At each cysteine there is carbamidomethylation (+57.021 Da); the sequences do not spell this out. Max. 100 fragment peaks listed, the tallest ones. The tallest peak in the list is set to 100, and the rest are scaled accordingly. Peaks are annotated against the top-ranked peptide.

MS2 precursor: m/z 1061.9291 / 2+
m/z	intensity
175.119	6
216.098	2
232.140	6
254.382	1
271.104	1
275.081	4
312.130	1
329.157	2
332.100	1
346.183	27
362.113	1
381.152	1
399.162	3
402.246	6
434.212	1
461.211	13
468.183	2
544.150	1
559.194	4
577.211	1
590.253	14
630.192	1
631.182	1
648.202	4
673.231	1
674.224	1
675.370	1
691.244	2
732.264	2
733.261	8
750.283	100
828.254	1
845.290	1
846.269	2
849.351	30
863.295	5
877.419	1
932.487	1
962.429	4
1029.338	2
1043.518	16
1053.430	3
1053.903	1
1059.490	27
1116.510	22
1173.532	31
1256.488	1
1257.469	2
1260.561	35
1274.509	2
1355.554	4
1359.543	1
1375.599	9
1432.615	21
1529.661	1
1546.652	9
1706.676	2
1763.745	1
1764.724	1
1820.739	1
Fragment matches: y1 175.12, y2 232.14, y3 346.18, y4 461.21, y5 590.25, y6 750.28, y7 849.35, y8 962.43, y9 1059.49, y10 1116.51, y11 1173.53, y12 1260.56, y13 1375.60, y14 1432.62, y15 1546.65, y16 1706.68, y18 1820.74, b3 216.10, b8 691.24, b10 863.30, b15 1274.51, y3-NH3 329.16, y6-NH3 733.26, b6-H2O 399.16, b7-H2O 559.19, b8-H2O 673.23, b8-NH3 674.22, b10-H2O 845.29, b10-NH3 846.27, b15-H2O 1256.49, b15-NH3 1257.47, b16-H2O 1355.55, internal CN 275.08, internal GCN 332.10, internal SGGC 362.11
Proposed peptide: SGASGGCNGDSGGPLVCEDNGR
Confidence: 99%
Mods: only the fixed ones | Elemental formula: C79H127N29O36S2 | Monoisotopic mass: 2121.8440 Da | Precursor mass error: -0.2 ppm | Cleavages seen: 18 of 21 | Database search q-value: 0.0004 | Protein's organism: Nematostella vectensis | Order not shown by the fragments: S1-A3

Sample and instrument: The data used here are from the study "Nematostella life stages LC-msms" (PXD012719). Sample: Nematostella vectensis. Proteins were digested with trypsin. The instrument in this experiment was Q Exactive. Peaks come from MaxQuant's processed lists, in which most multiply charged fragments are given as 1+.